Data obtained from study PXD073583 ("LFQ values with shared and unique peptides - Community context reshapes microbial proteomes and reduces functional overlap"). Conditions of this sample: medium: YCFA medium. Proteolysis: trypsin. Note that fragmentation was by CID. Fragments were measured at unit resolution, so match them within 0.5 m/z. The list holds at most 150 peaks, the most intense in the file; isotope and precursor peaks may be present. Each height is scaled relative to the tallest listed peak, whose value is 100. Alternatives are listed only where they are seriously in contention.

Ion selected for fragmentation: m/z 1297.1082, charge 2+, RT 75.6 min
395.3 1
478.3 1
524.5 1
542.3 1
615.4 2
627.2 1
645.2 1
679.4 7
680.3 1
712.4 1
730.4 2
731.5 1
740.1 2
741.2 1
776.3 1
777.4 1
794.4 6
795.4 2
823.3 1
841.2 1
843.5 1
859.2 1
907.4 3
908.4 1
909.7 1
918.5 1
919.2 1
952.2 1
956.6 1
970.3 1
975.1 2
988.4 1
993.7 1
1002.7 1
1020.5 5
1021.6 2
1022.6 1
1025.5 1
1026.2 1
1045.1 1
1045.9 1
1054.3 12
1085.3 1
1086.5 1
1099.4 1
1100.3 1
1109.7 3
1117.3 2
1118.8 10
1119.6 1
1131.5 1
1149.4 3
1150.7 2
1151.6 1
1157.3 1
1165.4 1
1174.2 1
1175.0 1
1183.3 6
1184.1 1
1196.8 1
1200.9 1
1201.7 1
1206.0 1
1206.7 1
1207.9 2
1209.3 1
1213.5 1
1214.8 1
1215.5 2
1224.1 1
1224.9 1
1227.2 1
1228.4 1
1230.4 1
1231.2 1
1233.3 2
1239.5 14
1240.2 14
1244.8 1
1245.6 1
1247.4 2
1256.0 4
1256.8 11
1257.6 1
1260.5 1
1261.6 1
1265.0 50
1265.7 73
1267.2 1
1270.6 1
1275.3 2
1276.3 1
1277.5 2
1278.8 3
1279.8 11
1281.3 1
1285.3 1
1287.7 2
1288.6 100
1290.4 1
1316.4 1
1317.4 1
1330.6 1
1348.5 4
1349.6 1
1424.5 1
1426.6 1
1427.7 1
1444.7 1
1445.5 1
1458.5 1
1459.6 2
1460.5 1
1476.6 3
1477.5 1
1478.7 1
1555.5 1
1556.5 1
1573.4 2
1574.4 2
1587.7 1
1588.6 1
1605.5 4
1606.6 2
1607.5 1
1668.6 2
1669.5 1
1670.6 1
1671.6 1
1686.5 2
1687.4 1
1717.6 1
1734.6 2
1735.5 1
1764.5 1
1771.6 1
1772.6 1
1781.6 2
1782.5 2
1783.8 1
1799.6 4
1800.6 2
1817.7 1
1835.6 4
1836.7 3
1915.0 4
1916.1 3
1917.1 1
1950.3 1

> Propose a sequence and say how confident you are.
1. DIEEGTLTEEQAQELIDHFTM(ox)K - 99%

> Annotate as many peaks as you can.
y5: 679.4
y6: 794.4
y7: 907.4
y8: 1020.5
y9: 1149.4
y10: 1277.5
y11: 1348.5
y12: 1476.6
y13: 1605.5
y14: 1734.6
y15: 1835.6
y18^2: 1054.3
y19^2: 1118.8
y20^2: 1183.3
y21^2: 1239.5
b14: 1573.4
b16: 1799.6
y12-NH3: 1459.6
b16-H2O: 1781.6
y5 M+1: 680.3
y6 M+1: 795.4
y7 M+1: 908.4
y8 M+1: 1021.6
y11 M+1: 1349.6
y12-NH3 M+1: 1460.5
y12 M+1: 1477.5
b14 M+1: 1574.4
y13 M+1: 1606.6
y14 M+1: 1735.5
b16-H2O M+1: 1782.5
b16 M+1: 1800.6
y15 M+1: 1836.7

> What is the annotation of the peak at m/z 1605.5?
For m/z 1605.5, the assignment is y13: the last 13 residues (EQAQELIDHFTMK), charge 1+.